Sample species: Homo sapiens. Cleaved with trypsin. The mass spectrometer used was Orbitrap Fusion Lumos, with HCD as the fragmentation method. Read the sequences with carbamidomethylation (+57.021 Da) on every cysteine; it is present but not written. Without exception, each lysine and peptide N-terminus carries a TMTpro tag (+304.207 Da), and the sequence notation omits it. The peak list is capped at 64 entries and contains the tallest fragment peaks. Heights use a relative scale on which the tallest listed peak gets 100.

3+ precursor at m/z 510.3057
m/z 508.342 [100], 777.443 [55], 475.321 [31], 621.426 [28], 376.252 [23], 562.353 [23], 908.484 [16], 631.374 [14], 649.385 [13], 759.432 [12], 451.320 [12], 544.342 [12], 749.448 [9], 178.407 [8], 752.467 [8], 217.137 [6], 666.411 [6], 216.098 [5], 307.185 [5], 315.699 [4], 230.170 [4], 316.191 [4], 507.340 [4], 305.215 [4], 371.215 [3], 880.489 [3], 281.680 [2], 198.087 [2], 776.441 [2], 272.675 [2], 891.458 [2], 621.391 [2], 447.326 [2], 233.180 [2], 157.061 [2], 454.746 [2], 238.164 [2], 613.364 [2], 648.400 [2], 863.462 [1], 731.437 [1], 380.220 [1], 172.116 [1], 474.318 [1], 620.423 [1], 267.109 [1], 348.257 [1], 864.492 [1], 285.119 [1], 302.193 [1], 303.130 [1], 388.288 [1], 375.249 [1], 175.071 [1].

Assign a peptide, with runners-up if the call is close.
#1 AVSSQMIGK	very high, 99%

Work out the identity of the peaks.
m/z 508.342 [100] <y2>, 777.443 [55] <b5>, 475.321 [31] <b2>, 621.426 [28] <y3>, 376.252 [23] <b1>, 562.353 [23] <b3>, 908.484 [16] <b6>, 631.374 [14] <b4-H2O>, 649.385 [13] <b4>, 759.432 [12] <b5-H2O>, 451.320 [12] <y1>, 544.342 [12] <b3-H2O>, 749.448 [9] <a5>, 178.407 [8] <n/a>, 752.467 [8] <y4>, 217.137 [6] <n/a>, 666.411 [6] <n/a>, 216.098 [5] <SQ internal>, 307.185 [5] <n/a>, 315.699 [4] <n/a>, 230.170 [4] <n/a>, 316.191 [4] <n/a>, 507.340 [4] <n/a>, 305.215 [4] <whole tag>, 371.215 [3] <n/a>, 880.489 [3] <a6>, 281.680 [2] <n/a>, 198.087 [2] <SQ-H2O internal>, 776.441 [2] <n/a>, 272.675 [2] <n/a>, 891.458 [2] <b6-NH3>, 621.391 [2] <a4>, 447.326 [2] <a2>, 233.180 [2] <n/a>, 157.061 [2] <SS-H2O internal>, 454.746 [2] <n/a>, 238.164 [2] <n/a>, 613.364 [2] <n/a>, 648.400 [2] <n/a>, 863.462 [1] <n/a>, 731.437 [1] <n/a>, 380.220 [1] <n/a>, 172.116 [1] <n/a>, 474.318 [1] <n/a>, 620.423 [1] <n/a>, 267.109 [1] <n/a>, 348.257 [1] <a1>, 864.492 [1] <n/a>, 285.119 [1] <SSQ-H2O internal>, 302.193 [1] <n/a>, 303.130 [1] <SSQ internal>, 388.288 [1] <n/a>, 375.249 [1] <n/a>, 175.071 [1] <SS internal>.

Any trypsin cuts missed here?
No, none.

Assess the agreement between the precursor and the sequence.
Referenced to the computed m/z of 510.3053, the error is +0.8 ppm.

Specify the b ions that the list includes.
b1, b2, b3, b4, b5 and b6.

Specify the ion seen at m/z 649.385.
Peak at m/z 649.385, assigned b4: the first 4 residues (AVSS), charge 1+.